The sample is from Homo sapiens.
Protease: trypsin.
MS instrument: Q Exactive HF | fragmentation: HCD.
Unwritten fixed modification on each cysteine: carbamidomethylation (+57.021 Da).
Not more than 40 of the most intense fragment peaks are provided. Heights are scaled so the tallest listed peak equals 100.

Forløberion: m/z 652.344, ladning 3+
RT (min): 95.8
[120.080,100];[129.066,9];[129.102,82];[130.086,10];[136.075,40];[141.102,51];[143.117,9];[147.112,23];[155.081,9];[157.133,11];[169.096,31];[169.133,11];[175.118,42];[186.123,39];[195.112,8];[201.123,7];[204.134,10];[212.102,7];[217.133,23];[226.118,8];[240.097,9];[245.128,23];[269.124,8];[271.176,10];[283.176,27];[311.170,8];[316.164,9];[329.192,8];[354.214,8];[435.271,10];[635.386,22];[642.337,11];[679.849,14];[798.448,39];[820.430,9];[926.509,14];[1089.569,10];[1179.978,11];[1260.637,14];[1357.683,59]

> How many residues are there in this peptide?
17 residues long.

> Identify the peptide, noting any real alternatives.
FPAPGKPGNYQYTVFLR
Estimated confidence: firm
Lower-ranked matches: none in contention

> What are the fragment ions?
120.080 = F immonium, 136.075 = Y immonium, 141.102 = int(PA-CO), 155.081 = int(PG), 169.096 = int(PA), 175.118 = y1, 186.123 = int(GK), 201.123 = int(TV), 217.133 = a2, 226.118 = int(APG), 245.128 = b2, 269.124 = int(PGN), 271.176 = y2-NH3, 283.176 = int(PGK), 316.164 = b3, 354.214 = int(APGK), 435.271 = y3, 635.386 = y5, 798.448 = y6, 820.430 = y14(2+), 926.509 = y7, 1089.569 = y8, 1260.637 = y10, 1357.683 = y11